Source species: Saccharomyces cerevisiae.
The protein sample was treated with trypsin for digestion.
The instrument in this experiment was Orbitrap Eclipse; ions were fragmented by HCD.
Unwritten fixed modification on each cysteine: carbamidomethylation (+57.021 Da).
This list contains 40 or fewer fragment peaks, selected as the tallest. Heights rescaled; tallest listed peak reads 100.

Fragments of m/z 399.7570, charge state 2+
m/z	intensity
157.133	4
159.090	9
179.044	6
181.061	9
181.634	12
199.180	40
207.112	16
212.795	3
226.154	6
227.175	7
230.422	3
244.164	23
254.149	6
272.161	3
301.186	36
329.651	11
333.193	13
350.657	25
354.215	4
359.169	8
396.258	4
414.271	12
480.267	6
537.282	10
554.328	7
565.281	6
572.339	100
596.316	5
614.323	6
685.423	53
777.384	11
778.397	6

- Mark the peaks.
  a2 at 199.18, y2-H2O at 226.15, b2 at 227.18, y2 at 244.16, int. IGT-H2O at 254.15, int. IGT at 272.16, y3 at 301.19, y4-H2O at 396.26, y4 at 414.27, y6-H2O at 554.33, y6 at 572.34, y7 at 685.42

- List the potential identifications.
  IIGTIGPK [near certain]

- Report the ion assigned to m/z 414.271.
  The ion y4 accounts for m/z 414.271: the last 4 residues (IGPK), charge 1+.

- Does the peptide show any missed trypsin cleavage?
  None.